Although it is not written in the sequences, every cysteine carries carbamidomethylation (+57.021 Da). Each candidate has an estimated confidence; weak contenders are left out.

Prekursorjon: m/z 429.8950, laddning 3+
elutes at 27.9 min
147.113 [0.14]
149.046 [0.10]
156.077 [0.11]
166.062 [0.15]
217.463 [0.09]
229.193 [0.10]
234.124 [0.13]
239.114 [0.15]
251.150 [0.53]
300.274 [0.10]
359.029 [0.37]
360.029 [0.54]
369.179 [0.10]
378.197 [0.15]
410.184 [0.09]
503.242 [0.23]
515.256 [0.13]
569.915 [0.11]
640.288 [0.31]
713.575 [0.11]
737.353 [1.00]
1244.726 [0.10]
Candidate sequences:
  HTALKPHACPR - 0.90
Modifications: only the fixed ones
Error: -2.7 ppm
Intensity explained: 31%
Source protein: Flt3-interacting zinc finger protein 1 (FIZ1, Q96SL8)
Protein positions: 45-55
Observed mass: 1286.663 Da
Order not shown by the fragments: H1-T2, A3-K5, P6-H7, A8-R11
What each peak is: {"y4": 503.242, "y6": 737.353, "y6(2+)": 369.179, "b2": 239.114}

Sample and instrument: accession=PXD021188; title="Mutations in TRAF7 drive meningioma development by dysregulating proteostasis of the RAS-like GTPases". Derived from Homo sapiens. Recorded for this sample: material: primary meningeal cells; extract: tryptic digest, total proteome. Protease used: trypsin. Spectra from Q Exactive HF.